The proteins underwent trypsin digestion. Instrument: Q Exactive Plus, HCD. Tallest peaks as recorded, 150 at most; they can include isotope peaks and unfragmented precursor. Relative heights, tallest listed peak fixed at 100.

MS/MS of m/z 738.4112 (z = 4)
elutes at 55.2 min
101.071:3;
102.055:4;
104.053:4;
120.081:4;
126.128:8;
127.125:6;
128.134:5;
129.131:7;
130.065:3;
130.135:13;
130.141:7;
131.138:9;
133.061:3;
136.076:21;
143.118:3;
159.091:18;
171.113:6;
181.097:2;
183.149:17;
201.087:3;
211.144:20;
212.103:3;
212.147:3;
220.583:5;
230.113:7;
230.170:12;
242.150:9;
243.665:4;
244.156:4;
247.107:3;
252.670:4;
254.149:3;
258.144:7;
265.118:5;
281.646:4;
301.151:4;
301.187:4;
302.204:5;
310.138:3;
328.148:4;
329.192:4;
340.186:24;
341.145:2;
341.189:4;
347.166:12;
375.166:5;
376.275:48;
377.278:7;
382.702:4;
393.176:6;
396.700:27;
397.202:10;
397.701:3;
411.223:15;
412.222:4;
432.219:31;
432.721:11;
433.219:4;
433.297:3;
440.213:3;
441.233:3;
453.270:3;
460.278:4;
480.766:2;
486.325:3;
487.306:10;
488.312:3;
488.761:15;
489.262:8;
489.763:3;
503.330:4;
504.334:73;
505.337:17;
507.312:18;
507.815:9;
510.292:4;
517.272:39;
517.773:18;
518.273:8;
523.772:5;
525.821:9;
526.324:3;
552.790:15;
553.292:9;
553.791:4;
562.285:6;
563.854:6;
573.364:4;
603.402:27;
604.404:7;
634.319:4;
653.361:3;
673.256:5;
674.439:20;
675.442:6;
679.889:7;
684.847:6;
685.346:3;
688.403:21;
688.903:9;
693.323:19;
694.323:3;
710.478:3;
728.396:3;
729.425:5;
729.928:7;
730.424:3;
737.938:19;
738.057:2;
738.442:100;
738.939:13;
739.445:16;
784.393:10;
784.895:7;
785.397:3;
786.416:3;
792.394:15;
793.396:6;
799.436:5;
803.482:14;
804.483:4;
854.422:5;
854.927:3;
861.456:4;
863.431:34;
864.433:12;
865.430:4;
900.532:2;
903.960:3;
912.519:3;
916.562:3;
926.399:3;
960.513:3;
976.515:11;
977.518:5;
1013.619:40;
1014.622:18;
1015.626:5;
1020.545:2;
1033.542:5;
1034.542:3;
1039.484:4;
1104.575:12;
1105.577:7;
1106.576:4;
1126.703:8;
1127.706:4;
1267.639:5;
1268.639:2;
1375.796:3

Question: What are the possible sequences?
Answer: {"[+229.1629]-M[+15.9949]ANMVALGAYTQATGVLPLEAVQK[+229.1629]": "98%"}

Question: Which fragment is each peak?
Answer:
101.071 → imm Q
102.055 → imm E
104.053 → imm M
126.128 → reporter ion
127.125 → reporter ion
128.134 → reporter ion
129.131 → reporter ion
130.135 → reporter ion
130.141 → reporter ion
131.138 → reporter ion
136.076 → imm Y
143.118 → int(VA-28)
171.113 → int(VA)
183.149 → int(LP-28)
201.087 → int(EA)
211.144 → int(LP)
212.103 → int(TQ-18)
212.147 → int(LP) M+1
230.113 → int(TQ)
230.170 → tag ion
242.150 → int(ALG)
244.156 → y2-17^2
247.107 → int(YT-18)
252.670 → y2^2
258.144 → int(TGV)
265.118 → int(YT)
301.151 → int(TQA)
302.204 → y3^2
340.186 → int(PLE)
341.189 → int(PLE) M+1
375.166 → int(YTQ-18)
376.275 → y1
377.278 → y1 M+1
393.176 → int(YTQ)
411.223 → int(PLEA)
412.222 → int(PLEA) M+1
453.270 → int(LPLE)
486.325 → y2-18
487.306 → y2-17
488.312 → y2-17 M+1
504.334 → y2
505.337 → y2 M+1
507.312 → y7^2
507.815 → y7^2 M+1
510.292 → int(PLEAV)
562.285 → b3
563.854 → y8^2
603.402 → y3
604.404 → y3 M+1
674.439 → y4
675.442 → y4 M+1
693.323 → b4
694.323 → b4 M+1
728.396 → b5-64
792.394 → b5
793.396 → b5 M+1
799.436 → b6-64
803.482 → y5
804.483 → y5 M+1
863.431 → b6
864.433 → b6 M+1
865.430 → b6 M+2
912.519 → b7-64
916.562 → y6
976.515 → b7
977.518 → b7 M+1
1013.619 → y7
1014.622 → y7 M+1
1015.626 → y7 M+2
1033.542 → b8
1034.542 → b8 M+1
1104.575 → b9
1105.577 → b9 M+1
1106.576 → b9 M+2
1126.703 → y8
1127.706 → y8 M+1
1267.639 → b10
1268.639 → b10 M+1

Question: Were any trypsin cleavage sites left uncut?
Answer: None present.

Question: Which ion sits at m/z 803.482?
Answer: The annotation at m/z 803.482 is y5, which stands for the last 5 residues (EAVQK), charge 1+.

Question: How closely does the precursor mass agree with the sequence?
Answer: The theoretical value, m/z 738.4091, yields a relative error of +2.8 ppm.

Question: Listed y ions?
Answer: y1, y2, y3, y4, y5, y6, y7 and y8.